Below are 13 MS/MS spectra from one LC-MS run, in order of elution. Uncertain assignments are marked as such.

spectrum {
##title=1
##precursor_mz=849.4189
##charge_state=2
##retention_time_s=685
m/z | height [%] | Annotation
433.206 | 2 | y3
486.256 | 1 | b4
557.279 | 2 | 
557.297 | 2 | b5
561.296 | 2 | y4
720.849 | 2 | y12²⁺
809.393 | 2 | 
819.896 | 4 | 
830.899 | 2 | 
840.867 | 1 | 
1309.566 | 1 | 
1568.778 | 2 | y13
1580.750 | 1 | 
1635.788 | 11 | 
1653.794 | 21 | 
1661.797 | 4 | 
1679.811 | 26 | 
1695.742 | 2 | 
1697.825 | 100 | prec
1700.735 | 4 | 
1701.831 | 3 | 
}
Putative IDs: {"EKIDATVNELKEER plus an aluminium ion in place of three protons (+23.958 Da), site not determined": "uncertain, 40%"}

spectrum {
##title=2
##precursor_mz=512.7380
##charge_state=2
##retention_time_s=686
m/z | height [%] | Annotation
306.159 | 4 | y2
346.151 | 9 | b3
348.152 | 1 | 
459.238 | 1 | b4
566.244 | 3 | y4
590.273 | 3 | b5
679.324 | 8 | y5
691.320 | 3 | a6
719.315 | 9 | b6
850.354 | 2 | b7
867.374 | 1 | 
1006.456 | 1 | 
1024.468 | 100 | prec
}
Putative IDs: {"HPE[Dehydrated]IMEMR": "probable, 85%"}
Modified residues: dehydration on E3

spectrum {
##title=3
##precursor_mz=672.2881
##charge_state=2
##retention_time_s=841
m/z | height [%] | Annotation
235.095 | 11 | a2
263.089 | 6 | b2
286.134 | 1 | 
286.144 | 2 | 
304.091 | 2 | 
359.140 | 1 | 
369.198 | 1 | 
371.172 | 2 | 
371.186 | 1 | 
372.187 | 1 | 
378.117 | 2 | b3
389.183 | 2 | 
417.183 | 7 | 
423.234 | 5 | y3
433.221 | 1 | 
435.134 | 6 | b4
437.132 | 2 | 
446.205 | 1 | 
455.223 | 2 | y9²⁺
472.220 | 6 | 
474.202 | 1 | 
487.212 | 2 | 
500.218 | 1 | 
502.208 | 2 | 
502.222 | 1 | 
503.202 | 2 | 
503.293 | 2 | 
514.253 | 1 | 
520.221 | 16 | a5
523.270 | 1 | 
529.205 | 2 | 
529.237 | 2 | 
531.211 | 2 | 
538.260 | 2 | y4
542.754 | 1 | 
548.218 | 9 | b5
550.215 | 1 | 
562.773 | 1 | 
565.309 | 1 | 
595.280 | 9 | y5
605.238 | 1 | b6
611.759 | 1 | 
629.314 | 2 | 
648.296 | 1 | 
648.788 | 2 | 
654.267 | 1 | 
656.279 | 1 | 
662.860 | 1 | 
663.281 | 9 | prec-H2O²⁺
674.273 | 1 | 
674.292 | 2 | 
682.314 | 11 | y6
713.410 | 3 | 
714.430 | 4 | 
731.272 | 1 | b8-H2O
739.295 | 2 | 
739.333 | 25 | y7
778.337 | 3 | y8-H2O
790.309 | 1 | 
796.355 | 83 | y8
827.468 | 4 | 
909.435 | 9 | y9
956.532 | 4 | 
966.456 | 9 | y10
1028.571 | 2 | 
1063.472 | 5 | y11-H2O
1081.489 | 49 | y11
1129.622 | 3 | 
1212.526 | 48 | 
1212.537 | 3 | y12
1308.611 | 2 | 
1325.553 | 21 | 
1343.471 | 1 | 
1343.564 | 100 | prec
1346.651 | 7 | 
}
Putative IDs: {"MMN[Deamidated]GIGGSGDFTR": "secure, 99%"}
Modified residues: deamidation on N3

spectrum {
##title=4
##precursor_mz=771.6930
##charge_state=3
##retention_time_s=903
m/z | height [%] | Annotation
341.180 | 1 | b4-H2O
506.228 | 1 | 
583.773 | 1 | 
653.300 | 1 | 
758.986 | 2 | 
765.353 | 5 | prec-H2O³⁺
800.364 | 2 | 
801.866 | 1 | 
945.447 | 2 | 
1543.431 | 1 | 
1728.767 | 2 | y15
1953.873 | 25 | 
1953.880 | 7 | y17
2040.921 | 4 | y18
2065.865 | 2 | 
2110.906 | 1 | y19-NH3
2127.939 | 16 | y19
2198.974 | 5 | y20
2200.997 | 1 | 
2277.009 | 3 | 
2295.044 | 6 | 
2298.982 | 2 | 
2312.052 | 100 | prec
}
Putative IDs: {"IASSPQESMLSRPDFSM[Oxidation]ADAR with an M+1 precursor": "uncertain, 45%", "IASSPQESM[Oxidation]LSRPDFSMADAR with an M+1 precursor": "uncertain, 40%"}
Too few site-determining ions to place the modification firmly.

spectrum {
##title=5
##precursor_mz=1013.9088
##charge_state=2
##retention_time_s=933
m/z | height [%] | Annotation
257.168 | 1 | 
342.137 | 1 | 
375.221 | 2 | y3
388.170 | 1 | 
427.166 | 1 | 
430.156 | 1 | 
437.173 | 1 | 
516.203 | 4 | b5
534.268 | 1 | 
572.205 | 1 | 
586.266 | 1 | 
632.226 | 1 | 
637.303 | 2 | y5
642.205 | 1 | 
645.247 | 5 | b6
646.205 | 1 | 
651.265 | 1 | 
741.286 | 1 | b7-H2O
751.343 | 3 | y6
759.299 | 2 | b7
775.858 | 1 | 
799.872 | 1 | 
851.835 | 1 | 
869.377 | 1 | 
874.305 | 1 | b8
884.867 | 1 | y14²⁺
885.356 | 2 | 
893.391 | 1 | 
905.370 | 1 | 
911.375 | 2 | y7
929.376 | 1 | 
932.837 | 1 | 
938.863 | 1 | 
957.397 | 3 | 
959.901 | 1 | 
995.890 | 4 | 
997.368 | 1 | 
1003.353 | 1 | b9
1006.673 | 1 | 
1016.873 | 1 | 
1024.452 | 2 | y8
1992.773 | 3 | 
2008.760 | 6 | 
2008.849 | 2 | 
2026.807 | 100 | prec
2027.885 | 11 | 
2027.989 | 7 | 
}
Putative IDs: {"NGSQEENDELC[Carbamidomethyl]NMMVEK": "probable, 90%"}
Modified residues: carbamidomethylation on C11
Specificity: one end was not made by the enzyme

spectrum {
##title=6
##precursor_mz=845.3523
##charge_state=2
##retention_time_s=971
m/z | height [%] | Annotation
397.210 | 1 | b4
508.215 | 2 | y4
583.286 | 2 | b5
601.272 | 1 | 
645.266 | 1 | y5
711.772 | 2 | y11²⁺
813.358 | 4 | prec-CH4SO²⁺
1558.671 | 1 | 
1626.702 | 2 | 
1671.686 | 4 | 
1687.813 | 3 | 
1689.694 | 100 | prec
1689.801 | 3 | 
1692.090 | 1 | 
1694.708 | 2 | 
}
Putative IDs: {"GPIEWDSEMHGM[Oxidation]ER": "probable, 90%"}
Modified residues: oxidation on M12
Specificity: one end was not made by the enzyme

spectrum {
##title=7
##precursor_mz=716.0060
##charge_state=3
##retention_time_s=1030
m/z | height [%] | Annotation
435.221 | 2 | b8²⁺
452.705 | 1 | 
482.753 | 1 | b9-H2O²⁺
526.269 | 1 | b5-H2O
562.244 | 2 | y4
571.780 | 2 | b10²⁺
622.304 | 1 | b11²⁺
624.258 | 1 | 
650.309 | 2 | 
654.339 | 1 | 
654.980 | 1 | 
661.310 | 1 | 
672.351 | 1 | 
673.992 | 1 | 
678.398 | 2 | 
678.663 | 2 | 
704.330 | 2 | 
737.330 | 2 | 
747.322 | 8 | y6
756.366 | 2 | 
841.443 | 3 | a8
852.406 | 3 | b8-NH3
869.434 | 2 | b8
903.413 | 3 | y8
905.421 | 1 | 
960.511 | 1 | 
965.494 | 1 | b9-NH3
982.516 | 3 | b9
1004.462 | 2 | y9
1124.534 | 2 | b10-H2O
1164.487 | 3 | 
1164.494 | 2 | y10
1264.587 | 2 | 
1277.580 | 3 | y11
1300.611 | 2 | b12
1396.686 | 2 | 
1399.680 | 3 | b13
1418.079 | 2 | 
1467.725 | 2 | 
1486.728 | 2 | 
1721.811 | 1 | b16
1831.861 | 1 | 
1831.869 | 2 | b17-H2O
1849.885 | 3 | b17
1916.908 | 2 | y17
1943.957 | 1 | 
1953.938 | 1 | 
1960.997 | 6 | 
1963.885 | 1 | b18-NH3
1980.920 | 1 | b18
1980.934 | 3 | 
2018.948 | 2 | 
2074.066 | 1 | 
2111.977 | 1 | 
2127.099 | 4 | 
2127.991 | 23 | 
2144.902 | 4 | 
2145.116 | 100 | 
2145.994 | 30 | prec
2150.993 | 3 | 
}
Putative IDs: {"QTADKDPIIC[Carbamidomethyl]TGVGQHQMF": "secure, 99%"}
Modified residues: carbamidomethylation on C10
Specificity: one end was not made by the enzyme

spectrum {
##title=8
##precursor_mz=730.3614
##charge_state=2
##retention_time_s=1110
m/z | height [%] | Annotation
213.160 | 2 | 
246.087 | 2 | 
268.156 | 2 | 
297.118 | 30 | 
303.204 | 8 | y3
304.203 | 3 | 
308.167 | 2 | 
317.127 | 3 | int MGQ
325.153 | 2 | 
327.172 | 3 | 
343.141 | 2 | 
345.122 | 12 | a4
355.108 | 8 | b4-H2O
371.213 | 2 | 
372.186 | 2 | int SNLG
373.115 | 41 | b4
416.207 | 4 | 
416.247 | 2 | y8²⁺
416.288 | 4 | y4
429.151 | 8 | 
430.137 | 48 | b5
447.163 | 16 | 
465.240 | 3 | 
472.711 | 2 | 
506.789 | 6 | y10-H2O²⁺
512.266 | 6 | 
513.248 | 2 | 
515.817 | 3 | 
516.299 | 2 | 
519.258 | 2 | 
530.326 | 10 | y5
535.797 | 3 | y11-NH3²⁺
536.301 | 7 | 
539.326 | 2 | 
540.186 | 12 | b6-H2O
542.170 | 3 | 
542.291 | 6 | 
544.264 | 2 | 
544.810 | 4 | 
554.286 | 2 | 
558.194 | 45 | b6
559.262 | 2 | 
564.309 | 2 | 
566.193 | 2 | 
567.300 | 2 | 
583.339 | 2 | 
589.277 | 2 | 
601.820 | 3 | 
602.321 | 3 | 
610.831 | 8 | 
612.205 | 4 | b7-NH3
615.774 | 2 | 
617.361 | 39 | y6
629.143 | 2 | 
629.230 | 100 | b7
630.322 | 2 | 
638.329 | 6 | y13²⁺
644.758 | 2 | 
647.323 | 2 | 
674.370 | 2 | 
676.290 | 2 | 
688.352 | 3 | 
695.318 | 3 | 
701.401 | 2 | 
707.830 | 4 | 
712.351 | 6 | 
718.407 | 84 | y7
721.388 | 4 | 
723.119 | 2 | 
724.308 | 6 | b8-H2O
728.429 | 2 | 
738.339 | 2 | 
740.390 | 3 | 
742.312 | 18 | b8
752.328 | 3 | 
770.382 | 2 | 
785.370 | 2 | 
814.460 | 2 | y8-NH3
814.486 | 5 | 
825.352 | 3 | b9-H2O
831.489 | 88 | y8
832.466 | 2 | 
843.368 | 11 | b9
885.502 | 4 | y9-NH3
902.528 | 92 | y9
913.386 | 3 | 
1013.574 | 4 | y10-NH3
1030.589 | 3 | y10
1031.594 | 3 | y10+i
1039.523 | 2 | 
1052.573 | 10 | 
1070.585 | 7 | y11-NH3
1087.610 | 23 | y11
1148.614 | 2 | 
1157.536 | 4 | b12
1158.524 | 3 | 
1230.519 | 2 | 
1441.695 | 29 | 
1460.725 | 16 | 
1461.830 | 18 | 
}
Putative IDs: {"SN[Ammonia-loss]GMGQALTSNLGVK": "favoured, 70%"}

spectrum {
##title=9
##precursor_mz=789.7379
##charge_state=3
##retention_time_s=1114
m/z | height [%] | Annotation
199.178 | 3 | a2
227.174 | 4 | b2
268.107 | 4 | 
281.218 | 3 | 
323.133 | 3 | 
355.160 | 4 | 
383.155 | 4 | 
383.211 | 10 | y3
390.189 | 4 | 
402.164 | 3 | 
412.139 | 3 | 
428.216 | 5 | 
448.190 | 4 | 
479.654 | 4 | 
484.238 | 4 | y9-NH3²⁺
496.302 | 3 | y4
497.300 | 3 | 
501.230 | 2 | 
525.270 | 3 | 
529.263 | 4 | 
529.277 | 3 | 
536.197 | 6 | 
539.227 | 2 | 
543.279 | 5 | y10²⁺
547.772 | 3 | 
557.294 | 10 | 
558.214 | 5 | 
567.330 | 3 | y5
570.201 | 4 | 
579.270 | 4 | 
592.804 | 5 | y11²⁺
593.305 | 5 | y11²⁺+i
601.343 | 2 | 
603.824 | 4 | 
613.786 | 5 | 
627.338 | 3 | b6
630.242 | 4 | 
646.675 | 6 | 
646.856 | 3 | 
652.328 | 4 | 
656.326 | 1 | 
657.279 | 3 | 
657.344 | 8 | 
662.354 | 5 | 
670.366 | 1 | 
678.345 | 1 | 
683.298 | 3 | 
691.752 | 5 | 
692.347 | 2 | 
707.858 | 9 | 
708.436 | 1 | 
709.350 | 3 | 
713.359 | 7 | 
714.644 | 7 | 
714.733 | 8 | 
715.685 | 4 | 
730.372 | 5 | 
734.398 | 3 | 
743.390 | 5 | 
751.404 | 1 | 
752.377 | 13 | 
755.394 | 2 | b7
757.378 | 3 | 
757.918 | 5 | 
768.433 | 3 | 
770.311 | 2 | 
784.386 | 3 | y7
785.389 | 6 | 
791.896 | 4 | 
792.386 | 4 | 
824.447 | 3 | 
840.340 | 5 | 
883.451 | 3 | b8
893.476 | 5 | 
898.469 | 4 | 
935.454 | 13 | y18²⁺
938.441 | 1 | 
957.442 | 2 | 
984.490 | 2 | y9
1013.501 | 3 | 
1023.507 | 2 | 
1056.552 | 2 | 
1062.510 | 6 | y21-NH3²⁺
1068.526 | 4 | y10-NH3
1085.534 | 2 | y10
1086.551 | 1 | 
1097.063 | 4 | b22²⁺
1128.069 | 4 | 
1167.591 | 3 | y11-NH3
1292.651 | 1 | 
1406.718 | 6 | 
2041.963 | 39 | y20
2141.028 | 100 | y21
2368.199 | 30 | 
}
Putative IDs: {"LLVN[Deamidated]GEQQATGAVTSLGC[Carbamidomethyl]AIHAR": "probable, 95%"}
Modified residues: deamidation on N4 and carbamidomethylation on C18

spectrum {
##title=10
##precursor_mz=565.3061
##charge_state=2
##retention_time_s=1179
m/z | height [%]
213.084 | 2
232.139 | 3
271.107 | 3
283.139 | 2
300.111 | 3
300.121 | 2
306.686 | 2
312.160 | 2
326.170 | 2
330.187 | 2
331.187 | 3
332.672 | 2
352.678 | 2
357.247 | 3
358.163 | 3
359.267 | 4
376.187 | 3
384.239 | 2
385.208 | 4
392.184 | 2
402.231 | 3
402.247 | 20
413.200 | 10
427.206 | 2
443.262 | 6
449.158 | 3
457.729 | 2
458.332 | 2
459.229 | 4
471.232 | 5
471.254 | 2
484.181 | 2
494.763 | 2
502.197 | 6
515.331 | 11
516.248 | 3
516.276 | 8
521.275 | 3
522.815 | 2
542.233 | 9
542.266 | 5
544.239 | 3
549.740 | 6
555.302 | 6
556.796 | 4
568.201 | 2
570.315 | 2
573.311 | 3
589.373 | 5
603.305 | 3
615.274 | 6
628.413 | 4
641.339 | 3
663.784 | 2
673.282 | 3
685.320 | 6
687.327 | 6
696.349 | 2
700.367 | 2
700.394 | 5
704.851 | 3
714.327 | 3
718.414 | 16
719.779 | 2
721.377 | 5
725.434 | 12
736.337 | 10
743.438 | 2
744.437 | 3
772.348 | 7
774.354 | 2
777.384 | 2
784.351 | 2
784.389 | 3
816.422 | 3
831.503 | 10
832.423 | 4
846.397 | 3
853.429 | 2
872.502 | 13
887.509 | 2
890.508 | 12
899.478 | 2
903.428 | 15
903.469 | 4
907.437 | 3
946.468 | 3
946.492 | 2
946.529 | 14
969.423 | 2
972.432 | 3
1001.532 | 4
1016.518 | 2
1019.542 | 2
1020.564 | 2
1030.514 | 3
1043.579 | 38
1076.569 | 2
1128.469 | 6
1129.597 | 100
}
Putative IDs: no confident match

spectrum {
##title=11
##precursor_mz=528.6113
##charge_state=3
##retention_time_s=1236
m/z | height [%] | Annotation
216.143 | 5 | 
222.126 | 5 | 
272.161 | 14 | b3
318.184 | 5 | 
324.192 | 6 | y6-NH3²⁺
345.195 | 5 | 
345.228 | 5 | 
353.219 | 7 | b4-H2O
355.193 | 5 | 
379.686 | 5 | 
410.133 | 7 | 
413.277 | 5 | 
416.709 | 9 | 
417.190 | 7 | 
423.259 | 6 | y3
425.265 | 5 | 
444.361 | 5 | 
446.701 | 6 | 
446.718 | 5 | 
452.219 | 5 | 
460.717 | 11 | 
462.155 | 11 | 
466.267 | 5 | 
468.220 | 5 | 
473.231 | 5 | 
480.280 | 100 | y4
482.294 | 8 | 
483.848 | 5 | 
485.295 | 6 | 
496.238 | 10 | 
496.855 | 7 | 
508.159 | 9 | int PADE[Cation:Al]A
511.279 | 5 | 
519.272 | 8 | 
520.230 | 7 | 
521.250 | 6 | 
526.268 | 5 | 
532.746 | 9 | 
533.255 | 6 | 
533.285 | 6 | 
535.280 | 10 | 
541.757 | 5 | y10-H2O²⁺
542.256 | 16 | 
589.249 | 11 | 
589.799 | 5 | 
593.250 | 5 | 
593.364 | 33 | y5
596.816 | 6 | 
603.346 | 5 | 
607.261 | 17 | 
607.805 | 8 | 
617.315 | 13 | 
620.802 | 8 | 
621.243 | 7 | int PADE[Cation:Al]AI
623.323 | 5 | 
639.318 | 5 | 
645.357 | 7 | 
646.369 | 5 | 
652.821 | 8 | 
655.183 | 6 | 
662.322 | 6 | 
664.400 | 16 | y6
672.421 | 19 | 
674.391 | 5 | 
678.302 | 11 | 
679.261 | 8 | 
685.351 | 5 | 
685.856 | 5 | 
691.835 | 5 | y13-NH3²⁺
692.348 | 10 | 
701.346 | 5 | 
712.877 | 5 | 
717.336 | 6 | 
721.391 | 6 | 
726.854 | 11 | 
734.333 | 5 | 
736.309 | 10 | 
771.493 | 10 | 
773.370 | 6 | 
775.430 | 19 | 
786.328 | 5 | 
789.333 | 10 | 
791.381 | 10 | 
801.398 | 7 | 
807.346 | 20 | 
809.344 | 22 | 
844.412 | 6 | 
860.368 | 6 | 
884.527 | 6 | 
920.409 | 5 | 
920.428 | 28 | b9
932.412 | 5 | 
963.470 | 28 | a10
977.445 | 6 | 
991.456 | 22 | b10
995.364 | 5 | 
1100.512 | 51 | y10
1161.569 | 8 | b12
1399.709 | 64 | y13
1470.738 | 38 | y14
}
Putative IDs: {"LASVIPADEAIGYIK with an aluminium ion in place of three protons (+23.958 Da); the site is not settled": "probable, 90%"}

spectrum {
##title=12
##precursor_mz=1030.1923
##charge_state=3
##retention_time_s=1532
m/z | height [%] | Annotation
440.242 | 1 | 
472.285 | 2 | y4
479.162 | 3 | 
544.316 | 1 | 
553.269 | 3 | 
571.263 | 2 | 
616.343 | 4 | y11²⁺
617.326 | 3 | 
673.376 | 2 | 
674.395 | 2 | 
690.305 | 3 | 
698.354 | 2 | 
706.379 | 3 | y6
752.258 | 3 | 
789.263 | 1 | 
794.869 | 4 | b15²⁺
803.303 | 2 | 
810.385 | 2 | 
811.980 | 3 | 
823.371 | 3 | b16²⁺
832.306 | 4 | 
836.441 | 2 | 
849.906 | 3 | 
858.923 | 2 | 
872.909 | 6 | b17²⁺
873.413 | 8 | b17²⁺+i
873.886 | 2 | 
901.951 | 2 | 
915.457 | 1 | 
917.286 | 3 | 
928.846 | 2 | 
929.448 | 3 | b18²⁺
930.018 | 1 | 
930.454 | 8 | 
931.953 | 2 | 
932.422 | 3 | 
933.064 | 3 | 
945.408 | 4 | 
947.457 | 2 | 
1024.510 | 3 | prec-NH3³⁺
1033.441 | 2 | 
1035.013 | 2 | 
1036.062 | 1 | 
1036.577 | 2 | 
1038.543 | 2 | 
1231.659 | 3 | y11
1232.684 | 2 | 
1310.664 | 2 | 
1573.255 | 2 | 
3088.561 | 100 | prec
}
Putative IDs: {"GFATGDENKVPDM[Oxidation]PIGVIPIDSIFSPVTR": "outside chance, 20%", "GFSTGDENKVPDMPIGVIPIDSIFSPVTR": "outside chance, 20%"}

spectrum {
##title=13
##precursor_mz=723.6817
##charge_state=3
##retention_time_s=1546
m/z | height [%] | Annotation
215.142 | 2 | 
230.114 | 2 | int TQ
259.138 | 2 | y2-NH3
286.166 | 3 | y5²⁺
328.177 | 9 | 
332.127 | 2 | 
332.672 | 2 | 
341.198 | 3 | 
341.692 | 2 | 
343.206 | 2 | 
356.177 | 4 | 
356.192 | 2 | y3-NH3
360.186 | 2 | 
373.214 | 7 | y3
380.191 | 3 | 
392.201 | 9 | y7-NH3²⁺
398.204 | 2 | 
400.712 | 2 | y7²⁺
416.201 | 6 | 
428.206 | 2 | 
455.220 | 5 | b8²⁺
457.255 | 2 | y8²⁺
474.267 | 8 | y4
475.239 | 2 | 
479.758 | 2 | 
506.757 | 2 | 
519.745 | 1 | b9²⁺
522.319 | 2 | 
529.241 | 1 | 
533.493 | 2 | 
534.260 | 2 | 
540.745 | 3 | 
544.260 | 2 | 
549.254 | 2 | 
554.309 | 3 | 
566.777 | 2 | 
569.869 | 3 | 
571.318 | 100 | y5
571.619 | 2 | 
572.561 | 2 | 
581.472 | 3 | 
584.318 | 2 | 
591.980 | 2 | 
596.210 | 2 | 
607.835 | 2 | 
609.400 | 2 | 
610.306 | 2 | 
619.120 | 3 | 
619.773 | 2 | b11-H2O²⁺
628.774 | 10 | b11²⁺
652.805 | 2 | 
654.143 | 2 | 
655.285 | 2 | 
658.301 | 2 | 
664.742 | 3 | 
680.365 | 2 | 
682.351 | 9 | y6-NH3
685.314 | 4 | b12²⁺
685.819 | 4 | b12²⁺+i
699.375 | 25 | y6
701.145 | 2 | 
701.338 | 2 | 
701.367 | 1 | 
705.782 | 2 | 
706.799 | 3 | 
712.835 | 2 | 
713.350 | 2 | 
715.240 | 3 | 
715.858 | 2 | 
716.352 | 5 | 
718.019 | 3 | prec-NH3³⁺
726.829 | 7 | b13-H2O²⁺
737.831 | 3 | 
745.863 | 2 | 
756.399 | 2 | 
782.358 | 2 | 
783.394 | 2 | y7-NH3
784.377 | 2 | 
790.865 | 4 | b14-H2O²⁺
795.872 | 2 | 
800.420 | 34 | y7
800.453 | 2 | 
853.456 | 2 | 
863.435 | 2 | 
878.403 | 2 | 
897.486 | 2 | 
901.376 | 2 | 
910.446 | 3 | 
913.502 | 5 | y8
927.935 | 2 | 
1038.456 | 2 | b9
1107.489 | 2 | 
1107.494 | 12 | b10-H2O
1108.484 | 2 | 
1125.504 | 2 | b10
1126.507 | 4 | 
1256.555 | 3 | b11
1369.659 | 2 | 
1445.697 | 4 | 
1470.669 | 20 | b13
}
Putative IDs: {"C[Pyro-carbamidomethyl]IVATHMLESMITQPTPTR": "outside chance, 30%"}

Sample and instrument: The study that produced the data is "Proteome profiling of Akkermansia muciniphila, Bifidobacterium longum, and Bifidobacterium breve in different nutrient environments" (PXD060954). The sample under study is from Akkermansia muciniphila ATCC BAA-835. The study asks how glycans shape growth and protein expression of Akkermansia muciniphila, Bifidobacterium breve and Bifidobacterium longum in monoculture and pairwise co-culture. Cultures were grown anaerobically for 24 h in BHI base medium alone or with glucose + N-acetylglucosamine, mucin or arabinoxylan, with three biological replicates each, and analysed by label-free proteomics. Sample conditions: strain: ATCC BAA-835; treatment: monoculture; medium: BHI base medium; material: cell pellet; time: 24 h. The proteins had been digested by trypsin. Mass spectrometer: timsTOF Pro.